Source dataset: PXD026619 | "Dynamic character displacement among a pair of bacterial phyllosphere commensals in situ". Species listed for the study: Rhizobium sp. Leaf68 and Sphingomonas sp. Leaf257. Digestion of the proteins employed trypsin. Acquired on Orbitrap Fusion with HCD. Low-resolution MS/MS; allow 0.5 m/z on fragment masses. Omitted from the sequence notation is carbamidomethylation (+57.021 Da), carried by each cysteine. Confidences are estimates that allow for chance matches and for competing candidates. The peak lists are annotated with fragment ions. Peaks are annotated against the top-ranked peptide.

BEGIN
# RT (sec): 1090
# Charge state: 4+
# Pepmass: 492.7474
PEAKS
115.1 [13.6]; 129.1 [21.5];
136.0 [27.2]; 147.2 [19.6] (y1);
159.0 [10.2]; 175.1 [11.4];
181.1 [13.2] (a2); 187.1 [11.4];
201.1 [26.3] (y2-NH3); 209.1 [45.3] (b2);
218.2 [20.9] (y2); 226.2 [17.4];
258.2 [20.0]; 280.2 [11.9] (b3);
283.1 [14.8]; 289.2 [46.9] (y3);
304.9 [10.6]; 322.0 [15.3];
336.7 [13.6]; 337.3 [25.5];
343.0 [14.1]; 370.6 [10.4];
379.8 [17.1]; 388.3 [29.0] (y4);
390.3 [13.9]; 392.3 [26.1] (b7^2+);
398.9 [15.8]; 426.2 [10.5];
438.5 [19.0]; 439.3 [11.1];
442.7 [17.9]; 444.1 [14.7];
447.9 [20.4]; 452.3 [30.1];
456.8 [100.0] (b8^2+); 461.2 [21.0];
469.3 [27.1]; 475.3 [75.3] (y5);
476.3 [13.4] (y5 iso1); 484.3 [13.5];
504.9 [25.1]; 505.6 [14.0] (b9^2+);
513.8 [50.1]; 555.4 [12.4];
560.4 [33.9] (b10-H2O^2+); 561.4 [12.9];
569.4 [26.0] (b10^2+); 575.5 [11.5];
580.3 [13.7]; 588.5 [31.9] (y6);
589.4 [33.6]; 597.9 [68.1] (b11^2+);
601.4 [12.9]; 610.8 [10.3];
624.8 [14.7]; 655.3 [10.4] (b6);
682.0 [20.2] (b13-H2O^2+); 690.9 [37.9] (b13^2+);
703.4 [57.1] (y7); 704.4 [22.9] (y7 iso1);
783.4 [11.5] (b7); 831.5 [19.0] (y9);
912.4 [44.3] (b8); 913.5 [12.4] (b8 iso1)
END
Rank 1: AHAHTHQEPQGADLSVAAK [99%]
Calculated mass: 1966.9609 Da
Backbone bonds with an ion: 15 of 18
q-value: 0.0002
Stretches of unproven order: A1-H2, H4-H6